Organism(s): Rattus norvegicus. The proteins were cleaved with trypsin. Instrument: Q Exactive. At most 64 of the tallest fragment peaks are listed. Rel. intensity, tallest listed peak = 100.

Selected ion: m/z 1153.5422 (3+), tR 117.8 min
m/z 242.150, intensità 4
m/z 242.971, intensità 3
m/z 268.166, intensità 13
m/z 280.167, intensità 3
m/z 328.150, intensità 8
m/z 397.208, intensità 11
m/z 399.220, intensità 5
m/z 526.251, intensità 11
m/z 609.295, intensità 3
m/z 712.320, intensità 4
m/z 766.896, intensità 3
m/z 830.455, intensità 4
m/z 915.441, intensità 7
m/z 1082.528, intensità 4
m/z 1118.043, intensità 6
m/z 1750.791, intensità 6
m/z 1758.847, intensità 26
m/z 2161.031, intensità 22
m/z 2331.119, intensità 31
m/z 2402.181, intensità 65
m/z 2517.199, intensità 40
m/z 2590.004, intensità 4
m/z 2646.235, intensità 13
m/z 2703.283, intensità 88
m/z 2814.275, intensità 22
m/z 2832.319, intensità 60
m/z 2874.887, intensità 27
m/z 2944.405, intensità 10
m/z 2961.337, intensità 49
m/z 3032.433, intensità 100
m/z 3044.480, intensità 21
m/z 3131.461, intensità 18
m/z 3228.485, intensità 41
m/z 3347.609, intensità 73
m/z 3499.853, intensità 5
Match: TEPVAEEGEDAVAMLSAPETLTEEEQEELRR - almost certain, 99%
Elemental formula: C143H232N38O59S | Calculated monoisotopic mass: 3457.6043 Da | Error: +0.1 ppm | Cleavages seen: 16 of 30 | Neutral mass: 3457.605 Da
Labelled peaks: 242.150 = int. AVA, 268.166 = int. PVA, 328.150 = b(3), 397.208 = int. EPVA, 526.251 = int. PVAEE, 609.295 = y(9)^2, 766.896 = y(12)^2, 830.455 = y(6), 915.441 = y(15)^2, 1758.847 = y(14), 2161.031 = y(18), 2331.119 = y(20), 2402.181 = y(21), 2517.199 = y(22), 2646.235 = y(23), 2703.283 = y(24), 2814.275 = y(25)-H2O, 2832.319 = y(25), 2961.337 = y(26), 3032.433 = y(27), 3131.461 = y(28), 3228.485 = y(29)